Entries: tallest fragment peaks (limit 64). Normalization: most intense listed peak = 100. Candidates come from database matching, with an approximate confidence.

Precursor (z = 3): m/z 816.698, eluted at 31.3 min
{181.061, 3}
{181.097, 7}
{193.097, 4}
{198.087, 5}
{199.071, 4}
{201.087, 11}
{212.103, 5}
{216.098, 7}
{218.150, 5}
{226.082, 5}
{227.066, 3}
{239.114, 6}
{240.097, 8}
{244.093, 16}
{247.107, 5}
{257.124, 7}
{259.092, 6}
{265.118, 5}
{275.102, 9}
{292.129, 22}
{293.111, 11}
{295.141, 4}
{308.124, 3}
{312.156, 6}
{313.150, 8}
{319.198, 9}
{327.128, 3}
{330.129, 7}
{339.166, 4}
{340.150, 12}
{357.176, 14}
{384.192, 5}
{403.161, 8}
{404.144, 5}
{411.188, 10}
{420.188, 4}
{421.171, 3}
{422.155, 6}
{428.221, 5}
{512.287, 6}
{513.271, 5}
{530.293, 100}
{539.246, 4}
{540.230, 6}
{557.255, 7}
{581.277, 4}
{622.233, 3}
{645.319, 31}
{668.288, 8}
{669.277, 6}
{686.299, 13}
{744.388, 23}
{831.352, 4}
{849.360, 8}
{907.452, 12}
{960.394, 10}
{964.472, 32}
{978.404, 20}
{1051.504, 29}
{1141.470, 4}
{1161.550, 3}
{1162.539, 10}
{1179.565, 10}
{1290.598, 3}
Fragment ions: 218.150 -> y2+, 319.198 -> y3+, 530.293 -> y5+, 645.319 -> y6+, 744.388 -> y7+, 907.452 -> y8+, 964.472 -> y9+, 1051.504 -> y10+, 1179.565 -> y11+, 244.093 -> b2+, 357.176 -> b3+, 557.255 -> b5+, 686.299 -> b6+, 849.360 -> b7+, 978.404 -> b8+, 1141.470 -> b9+, 512.287 -> y5-H2O+, 513.271 -> y5-NH3+, 1161.550 -> y11-H2O+, 1162.539 -> y11-NH3+, 581.277 -> y11-H2O++, 1290.598 -> y12-NH3+, 226.082 -> b2-H2O+, 227.066 -> b2-NH3+, 339.166 -> b3-H2O+, 340.150 -> b3-NH3+, 411.188 -> b4-NH3+, 539.246 -> b5-H2O+, 540.230 -> b5-NH3+, 668.288 -> b6-H2O+, 669.277 -> b6-NH3+, 831.352 -> b7-H2O+, 960.394 -> b8-H2O+, 216.098 -> a2+, 201.087 -> internal AE, 212.103 -> internal PN, 257.124 -> internal QQ, 259.092 -> internal EE, 265.118 -> internal EY-CO, 275.102 -> internal EY-H2O, 292.129 -> internal YQ, 293.111 -> internal EY, 295.141 -> internal PNT-H2O, 308.124 -> internal SGY, 312.156 -> internal VDP, 313.150 -> internal PNT, 327.128 -> internal DPN, 330.129 -> internal AEE, 403.161 -> internal EYQ-H2O, 404.144 -> internal EEY-H2O, 420.188 -> internal YQQ, 421.171 -> internal EYQ, 422.155 -> internal EEY
Top hit: QDIAEEYEYQQSGYVDPNTAK, 0.99
Formula: C106H154N26O41; Theoretical neutral mass: 2447.0765 Da; Share of listed intensity explained: 91%; Bond coverage: 16 of 20; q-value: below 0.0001; Taxon: Myxococcus xanthus; Stretches of unproven order: Q1-D2, A4-E5, P17-N18, A20-K21

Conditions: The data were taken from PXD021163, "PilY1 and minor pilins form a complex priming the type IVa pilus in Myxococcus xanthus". organism=Myxococcus xanthus DK 1622. Sample conditions: strain: DK1622 derivative. Digestion of the proteins employed trypsin. Acquisition was done on Q Exactive.